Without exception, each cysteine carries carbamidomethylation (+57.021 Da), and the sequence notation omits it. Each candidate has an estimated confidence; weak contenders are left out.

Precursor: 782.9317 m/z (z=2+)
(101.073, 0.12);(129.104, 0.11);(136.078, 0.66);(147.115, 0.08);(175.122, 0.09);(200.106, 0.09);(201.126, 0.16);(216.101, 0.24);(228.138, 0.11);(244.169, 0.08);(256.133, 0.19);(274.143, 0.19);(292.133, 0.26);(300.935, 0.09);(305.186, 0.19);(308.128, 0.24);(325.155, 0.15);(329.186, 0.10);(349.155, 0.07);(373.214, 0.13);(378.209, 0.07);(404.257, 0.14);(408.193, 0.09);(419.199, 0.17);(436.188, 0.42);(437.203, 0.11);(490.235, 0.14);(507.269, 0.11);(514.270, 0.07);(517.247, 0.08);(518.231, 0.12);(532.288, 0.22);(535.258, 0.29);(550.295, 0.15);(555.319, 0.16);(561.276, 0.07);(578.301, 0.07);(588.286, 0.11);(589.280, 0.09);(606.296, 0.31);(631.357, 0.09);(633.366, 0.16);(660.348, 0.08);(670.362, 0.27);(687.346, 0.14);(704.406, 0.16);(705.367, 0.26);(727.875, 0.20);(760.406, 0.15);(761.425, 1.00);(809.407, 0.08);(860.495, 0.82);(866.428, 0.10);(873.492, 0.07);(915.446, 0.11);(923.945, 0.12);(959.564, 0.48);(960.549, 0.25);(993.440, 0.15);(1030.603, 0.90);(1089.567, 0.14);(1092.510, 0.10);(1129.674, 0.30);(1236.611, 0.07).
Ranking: {"SGYQVAVVGATGAVGTK": "secure"}
Modified residues: none
Theoretical neutral mass: 1563.8257 Da
Matched intensity: 61%
Bond coverage: 11 of 16
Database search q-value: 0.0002
Taxon: Carnobacterium maltaromaticum
Order taken from the database: S1-Y3, T11-A13, G15-T16
Fragment assignments:
- 147.115: y1+
- 305.186: y3+
- 404.257: y4+
- 633.366: y7+
- 704.406: y8+
- 761.425: y9+
- 860.495: y10+
- 959.564: y11+
- 1030.603: y12+
- 1129.674: y13+
- 308.128: b3+
- 436.188: b4+
- 535.258: b5+
- 606.296: b6+
- 705.367: b7+
- 129.104: y1-H2O+
- 517.247: b5-H2O+
- 518.231: b5-NH3+
- 588.286: b6-H2O+
- 408.193: a4+
- 578.301: a6+
- 228.138: internal QV
- 292.133: internal YQ
- 329.186: internal VGAT
- 349.155: internal GYQ
- 101.073: immonium Q
- 136.078: immonium Y

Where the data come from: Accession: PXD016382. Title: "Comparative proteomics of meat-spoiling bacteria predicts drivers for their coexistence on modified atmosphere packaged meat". Cells lysed in 8 M urea by bead beating, reduced (DTT), alkylated (chloroacetamide), trypsin digested, desalted; nanoLC C18 50 min gradient on Q Exactive HF-X, DDA, HCD, positive mode, label-free quantification. Conditions of this sample: material: bacterial cells; medium: meat simulation medium; time: exponential growth phase. Digested with trypsin. MS/MS on Q Exactive HF-X, fragmentation by HCD.